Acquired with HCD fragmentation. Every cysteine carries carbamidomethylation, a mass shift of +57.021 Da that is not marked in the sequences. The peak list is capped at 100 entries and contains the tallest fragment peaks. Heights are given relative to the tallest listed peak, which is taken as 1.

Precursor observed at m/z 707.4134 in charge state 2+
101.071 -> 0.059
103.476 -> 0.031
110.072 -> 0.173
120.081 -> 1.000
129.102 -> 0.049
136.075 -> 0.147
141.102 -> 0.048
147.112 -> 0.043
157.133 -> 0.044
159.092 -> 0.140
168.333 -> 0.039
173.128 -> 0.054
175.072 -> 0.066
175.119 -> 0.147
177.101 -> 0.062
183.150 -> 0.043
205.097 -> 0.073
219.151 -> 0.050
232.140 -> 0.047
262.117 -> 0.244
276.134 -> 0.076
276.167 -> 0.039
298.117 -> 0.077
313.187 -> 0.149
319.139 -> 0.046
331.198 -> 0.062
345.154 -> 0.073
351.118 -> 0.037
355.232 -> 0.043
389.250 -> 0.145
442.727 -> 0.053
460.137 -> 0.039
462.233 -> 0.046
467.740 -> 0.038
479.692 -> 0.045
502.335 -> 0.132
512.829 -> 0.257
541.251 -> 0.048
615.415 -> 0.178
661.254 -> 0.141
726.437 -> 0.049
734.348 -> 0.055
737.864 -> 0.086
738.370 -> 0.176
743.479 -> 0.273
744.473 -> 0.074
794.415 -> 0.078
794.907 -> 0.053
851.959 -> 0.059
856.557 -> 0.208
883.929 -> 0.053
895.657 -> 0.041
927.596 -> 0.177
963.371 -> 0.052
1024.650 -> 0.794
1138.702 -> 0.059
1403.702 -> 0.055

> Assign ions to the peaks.
y1 +R (175.119), y2 +T (276.167), y3 +L (389.250), y4 +I (502.335), y5 +L (615.415), y6 +Q (743.479), y7 +L (856.557), y8 +A (927.596), y9 +P (1024.650), y9++ (512.829), y10 +N (1138.702), b3 +AGF (276.134), a2 (101.071), GF-CO internal (177.101), GF internal (205.097), FN internal (262.117), ALQ internal (313.187), GFN internal (319.139), LQL internal (355.232), immonium F (120.081)

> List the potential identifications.
AGFNPALQLILTR 99%

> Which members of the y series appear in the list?
y1, y2, y3, y4, y5, y6, y7, y8, y9 and y10.

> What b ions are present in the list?
b3.